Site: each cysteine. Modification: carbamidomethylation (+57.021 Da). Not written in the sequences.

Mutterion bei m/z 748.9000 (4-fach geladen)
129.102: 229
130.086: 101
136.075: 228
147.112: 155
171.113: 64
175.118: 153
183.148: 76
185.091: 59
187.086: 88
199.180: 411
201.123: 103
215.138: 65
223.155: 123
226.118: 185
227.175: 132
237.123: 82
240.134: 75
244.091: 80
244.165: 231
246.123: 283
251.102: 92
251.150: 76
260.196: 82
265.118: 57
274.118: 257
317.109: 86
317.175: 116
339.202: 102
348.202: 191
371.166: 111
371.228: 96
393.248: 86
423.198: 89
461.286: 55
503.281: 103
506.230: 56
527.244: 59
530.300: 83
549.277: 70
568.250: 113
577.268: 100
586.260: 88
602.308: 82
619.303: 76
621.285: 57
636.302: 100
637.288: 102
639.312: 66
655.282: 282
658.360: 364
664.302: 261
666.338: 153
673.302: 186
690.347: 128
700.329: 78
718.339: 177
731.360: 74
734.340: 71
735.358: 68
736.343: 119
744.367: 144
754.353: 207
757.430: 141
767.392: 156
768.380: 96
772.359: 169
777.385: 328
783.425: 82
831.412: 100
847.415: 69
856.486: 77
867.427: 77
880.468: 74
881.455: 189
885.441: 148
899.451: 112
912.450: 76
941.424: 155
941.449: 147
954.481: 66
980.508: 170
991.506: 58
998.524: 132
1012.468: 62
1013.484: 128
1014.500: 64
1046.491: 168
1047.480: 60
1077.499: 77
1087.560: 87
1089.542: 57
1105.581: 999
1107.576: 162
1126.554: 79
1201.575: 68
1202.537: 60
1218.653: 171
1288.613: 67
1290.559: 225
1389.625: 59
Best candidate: ILPSHTYSVISGGDPLHIPQLTYDQLK (0.90)
Modified residues: none | Error: +0.1 ppm | Matched intensity: 37% | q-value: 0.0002 | Neutral mass: 2991.571 Da
What each peak is: y1 at 147.112, y2 at 260.196, y4 at 503.281, y5 at 666.338, y6 at 767.392, y7 at 880.468, y9 at 1105.581, y10 at 1218.653, y13++ at 783.425, b2 at 227.175, b8 at 899.451, b9 at 998.524, y1-H2O at 129.102, y1-NH3 at 130.086, y3-NH3 at 371.228, y8-NH3 at 991.506, y9-H2O at 1087.560, b4-H2O at 393.248, b5-H2O at 530.300, b8-H2O at 881.455, b9-H2O at 980.508, a2 at 199.180, int(SGGD) at 317.109, int(IPQ) at 339.202, int(PLH) at 348.202, int(PSHT) at 423.198, int(PLHI) at 461.286, int(PSHTY) at 586.260, int(PQLTYD) at 718.339, Y immonium at 136.075

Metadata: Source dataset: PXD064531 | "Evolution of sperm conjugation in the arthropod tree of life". Experimental condition: organism: Cuerna striata; material: spermatostyles (pooled from several males); extract: SDS-PAGE gel slice, in-gel tryptic digest; fraction: gel slice 2. Digestion enzyme: trypsin. Instrument: Orbitrap Fusion Lumos.